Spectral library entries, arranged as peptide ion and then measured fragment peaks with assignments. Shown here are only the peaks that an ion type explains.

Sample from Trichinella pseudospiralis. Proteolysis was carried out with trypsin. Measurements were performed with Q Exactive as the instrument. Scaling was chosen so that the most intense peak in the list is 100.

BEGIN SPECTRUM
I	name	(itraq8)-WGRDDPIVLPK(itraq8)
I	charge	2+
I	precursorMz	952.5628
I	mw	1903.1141
mz;Rel. Int.;Ion
305.208;11.5;cleaved tag
451.311;15.0;y(1)
467.736;13.0;b(5)(2+)
491.288;9.5;b(1)
548.366;79.3;y(2)
572.801;14.4;b(7)(2+)
622.336;13.0;b(8)(2+)
661.447;11.3;y(3)
704.407;3.1;b(3)
819.430;16.0;b(4)
917.435;16.9;b(5)-17
934.463;100.0;b(5)
970.648;11.5;y(6)
1144.596;6.6;b(7)
1215.662;10.4;a(8)
1226.638;3.9;b(8)-17
1243.659;16.5;b(8)
1328.754;22.3;a(9)
1356.750;22.0;b(9)
END SPECTRUM
ID confidence: confident

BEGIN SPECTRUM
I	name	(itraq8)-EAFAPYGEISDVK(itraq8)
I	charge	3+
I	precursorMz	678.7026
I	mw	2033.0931
mz;Rel. Int.;Ion
102.055;18.4;immonium E
136.075;61.6;immonium Y
187.071;8.7;GE internal
233.128;31.9;PY-28 internal
261.122;20.2;PY internal
305.208;24.0;cleaved tag
318.144;22.1;PYG internal
350.133;4.9;YGE internal
406.255;7.9;a(1)
434.250;39.3;b(1)
447.183;23.0;PYGE internal
451.314;94.9;y(1)
477.292;9.1;a(2)
505.286;51.7;b(2)
550.382;34.2;y(2)
624.362;18.0;a(3)
652.355;67.8;b(3)
665.407;11.2;y(3)
695.394;5.0;a(4)
723.391;100.0;b(4)
752.439;41.2;y(4)
865.517;4.5;y(5)
1040.525;9.6;b(7)
END SPECTRUM
ID confidence: confident

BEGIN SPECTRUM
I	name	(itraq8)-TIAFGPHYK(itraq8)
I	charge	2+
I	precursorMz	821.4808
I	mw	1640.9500
mz;Rel. Int.;Ion
110.071;40.7;immonium H
136.075;35.4;immonium Y
292.140;12.9;GPH internal
305.208;71.5;cleaved tag
406.255;97.2;b(1)
451.314;100.0;y(1)
491.343;14.2;a(2)
501.326;43.8;b(2)-18
514.790;11.6;b(7)(2+)
519.338;64.0;b(2)
572.366;11.6;b(3)-18
590.373;82.7;b(3)
614.375;53.6;y(2)
737.440;48.5;b(4)
751.434;14.6;y(3)
794.469;72.5;b(5)
848.484;18.4;y(4)
905.510;46.3;y(5)
1028.570;33.6;b(7)
1052.571;39.4;y(6)
1123.607;45.5;y(7)
1236.691;35.0;y(8)
END SPECTRUM
ID confidence: confident

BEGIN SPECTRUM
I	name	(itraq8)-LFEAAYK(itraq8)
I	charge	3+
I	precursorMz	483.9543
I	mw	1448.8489
mz;Rel. Int.;Ion
102.055;32.9;immonium E
136.075;100.0;immonium Y
305.207;30.7;cleaved tag
390.297;8.5;a(1)
418.292;78.6;b(1)
451.313;92.6;y(1)
537.366;8.7;a(2)
565.359;31.6;b(2)
614.375;24.6;y(2)
685.412;6.9;y(3)
694.402;48.8;b(3)
765.440;22.9;b(4)
836.468;7.3;b(5)
END SPECTRUM
ID confidence: confident

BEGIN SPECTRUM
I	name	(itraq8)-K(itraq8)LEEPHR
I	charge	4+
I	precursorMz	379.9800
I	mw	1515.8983
mz;Rel. Int.;Ion
102.055;22.3;immonium E
110.072;19.1;immonium H
112.087;1.8;immonium R-17
156.593;3.6;y(2)(2+)
158.092;5.4;y(1)-17
175.119;41.8;y(1)
205.118;11.8;y(3)(2+)
207.124;5.8;PH-28 internal
215.139;4.1;LE-28 internal
235.118;15.6;PH internal
243.133;2.2;LE internal
260.634;2.2;y(4)-18(2+)
294.166;1.8;y(2)-18
295.151;10.3;y(2)-17
312.177;20.5;y(2)
369.255;100.0;b(1)(2+)
392.202;7.7;y(3)-17
409.230;44.8;y(3)
425.796;14.6;b(2)(2+)
490.320;7.3;b(3)(2+)
520.259;7.1;y(4)-18
538.273;6.8;y(4)
649.298;5.2;y(5)-18
667.311;10.0;y(5)
END SPECTRUM
ID confidence: confident